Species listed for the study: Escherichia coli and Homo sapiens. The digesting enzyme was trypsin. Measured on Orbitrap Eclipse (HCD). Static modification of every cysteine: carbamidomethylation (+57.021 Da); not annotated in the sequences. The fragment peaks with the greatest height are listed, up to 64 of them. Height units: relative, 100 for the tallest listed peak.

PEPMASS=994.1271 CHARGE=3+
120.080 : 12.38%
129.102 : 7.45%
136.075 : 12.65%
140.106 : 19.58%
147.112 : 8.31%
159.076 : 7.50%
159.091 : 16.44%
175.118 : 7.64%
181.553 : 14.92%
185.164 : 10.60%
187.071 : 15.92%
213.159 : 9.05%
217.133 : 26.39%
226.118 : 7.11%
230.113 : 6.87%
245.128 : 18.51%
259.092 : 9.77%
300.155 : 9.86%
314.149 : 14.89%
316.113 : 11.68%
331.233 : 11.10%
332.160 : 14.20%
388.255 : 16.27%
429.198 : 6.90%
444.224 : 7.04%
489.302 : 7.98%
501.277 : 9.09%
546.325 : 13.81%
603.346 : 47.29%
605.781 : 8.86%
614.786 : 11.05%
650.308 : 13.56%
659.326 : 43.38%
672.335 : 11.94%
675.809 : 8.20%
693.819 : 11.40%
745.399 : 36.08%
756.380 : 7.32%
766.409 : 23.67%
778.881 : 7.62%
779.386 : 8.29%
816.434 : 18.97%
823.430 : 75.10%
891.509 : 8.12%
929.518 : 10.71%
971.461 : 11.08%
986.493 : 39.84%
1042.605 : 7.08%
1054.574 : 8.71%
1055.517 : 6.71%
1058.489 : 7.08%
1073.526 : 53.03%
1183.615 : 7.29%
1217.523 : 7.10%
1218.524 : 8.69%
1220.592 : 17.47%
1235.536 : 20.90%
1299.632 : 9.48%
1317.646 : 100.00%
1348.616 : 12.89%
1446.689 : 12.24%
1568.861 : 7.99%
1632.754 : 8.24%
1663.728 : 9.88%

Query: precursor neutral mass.
Multiplying (m/z − 1.00728) by 3 gives a neutral mass of 2979.359 Da.

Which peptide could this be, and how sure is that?
IGWSLDSCSTQLGEEPFSYGYGGTGK(+56.03)K
Estimated confidence: 0.90

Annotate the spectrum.
y12 1317.646, y8 823.430, y10 1073.526, y6 603.346, y12^2 659.326, y9 986.493, internal PF-CO 217.133, y7 766.409, b11 1235.536, internal PF 245.128, y11 1220.592, imm W 159.091, y3 388.255, internal GE 187.071, internal PFS-H2O 314.149, internal PFS 332.160, y5 546.325, b12 1348.616, imm Y 136.075, imm F 120.080, y13 1446.689, b6 672.335, internal GEE 316.113, y2 331.233, b15 1663.728, internal LGE 300.155, internal EE 259.092, y12-H2O 1299.632, b11-H2O isotope 1218.524, y1 147.112, y15 1632.754, y4 489.302, internal GT 159.076, y1-H2O 129.102, b11-H2O 1217.523, b4 444.224, internal LGEE 429.198, internal TQ 230.113, y10-H2O 1055.517

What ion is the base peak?
m/z 1317.646 is due to y12, that is, the last 12 residues (PFSYGYGGTGKK), charge 1+.